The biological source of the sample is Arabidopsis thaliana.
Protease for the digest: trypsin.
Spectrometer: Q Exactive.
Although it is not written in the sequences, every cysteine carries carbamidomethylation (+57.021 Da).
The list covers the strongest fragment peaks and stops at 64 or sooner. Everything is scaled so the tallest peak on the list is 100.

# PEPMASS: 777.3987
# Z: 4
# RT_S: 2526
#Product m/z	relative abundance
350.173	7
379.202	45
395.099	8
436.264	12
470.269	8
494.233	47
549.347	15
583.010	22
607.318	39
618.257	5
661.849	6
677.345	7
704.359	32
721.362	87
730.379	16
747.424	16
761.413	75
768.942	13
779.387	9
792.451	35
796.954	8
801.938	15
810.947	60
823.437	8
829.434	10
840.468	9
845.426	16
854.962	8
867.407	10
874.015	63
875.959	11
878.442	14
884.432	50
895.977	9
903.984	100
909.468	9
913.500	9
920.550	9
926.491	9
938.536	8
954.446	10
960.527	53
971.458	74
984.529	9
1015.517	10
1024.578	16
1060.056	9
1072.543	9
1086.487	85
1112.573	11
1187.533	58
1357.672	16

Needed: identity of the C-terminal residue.
R (arginine).

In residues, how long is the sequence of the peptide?
Its length is 27 residues.

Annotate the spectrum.
379.202: y3 +FGR
494.233: y4 +D
607.318: y5 +L
721.362: y6 +N
884.432: y7 +Y
971.458: y8 +S
1086.487: y9 +D
1187.533: y10 +T
436.264: b4
549.347: b5 +L
792.451: b7 +GW
920.550: b8 +K
761.413: b13^2+
810.947: b14^2+ +V
903.984: b16^2+ +EG
960.527: b17^2+ +L
867.407: y7-NH3
954.446: y8-NH3
801.938: b14-H2O^2+
1060.056: b19-NH3^2+

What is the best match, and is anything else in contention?
AKHVLGWKPEFDLVEGLTDSYNLDFGR
How sure: near certain, 99%

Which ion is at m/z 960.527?
You are looking at b17^2+ at m/z 960.527, which corresponds to the first 17 residues (AKHVLGWKPEFDLVEGL), charge 2+.

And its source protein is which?
Chloroplast stem-loop binding protein of 41 kDa b, chloroplastic (CSP41B, Q9SA52), residues 329 to 355; number of other genes with the same peptide: 1.